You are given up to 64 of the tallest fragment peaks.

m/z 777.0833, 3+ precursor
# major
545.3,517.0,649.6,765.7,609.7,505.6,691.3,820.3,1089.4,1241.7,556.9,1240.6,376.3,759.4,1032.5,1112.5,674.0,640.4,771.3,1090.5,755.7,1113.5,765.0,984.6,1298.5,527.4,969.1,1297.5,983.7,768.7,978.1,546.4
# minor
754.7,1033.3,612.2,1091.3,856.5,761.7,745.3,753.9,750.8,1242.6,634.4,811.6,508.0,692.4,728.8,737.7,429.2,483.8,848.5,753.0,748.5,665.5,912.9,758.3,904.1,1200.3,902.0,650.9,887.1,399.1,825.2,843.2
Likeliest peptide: (+229.16)-ALIINTQEQGPDEGEEK(+229.16)
Est. probability: 0.99
PTMs: a TMT 6/10/11-plex tag on the N-terminus and a TMT 6/10/11-plex tag on K17 | Theoretical neutral mass: 2328.2215 Da | Precursor error: +2.8 ppm | Bond coverage: 12 of 16 | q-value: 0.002 | Protein: Amyloid beta precursor protein binding family B member 1 (Apbb1, Q9QXJ1) | Location: 136-152 | Cleavage: one end was not made by the enzyme
Peak assignments:
- y1, 376.3
- y7(2+), 517.0
- b3, 527.4
- y8(2+), 545.3
- b8(2+), 556.9
- y9(2+), 609.7
- y3, 634.4
- b4, 640.4
- b10(2+), 649.6
- y10(2+), 674.0
- y4, 691.3
- y4 M+1, 692.4
- y11(2+), 737.7
- b12(2+), 755.7
- precursor-18(3+), 771.3
- y5, 820.3
- b14(2+), 848.5
- y14(2+), 902.0
- b15-18(2+), 904.1
- b15(2+), 912.9
- b7, 983.7
- y7, 1032.5
- y7 M+1, 1033.3
- y8, 1089.4
- y8 M+1, 1090.5
- b8, 1112.5
- b8 M+1, 1113.5
- b9, 1240.6
- b10, 1297.5

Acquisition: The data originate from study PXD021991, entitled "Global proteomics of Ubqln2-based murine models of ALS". Species listed for the study: Homo sapiens and Mus musculus. Experimental condition: material: hippocampus; tmt channels: Ubqln2 knockout and wild type littermates mixed; method: TMT10-plex SPS-MS3, Orbitrap Fusion; fraction: 2. The peptides come from proteins digested with trypsin. Method used for fragmentation: CID. MS2 resolution: low (0.5 m/z tolerance).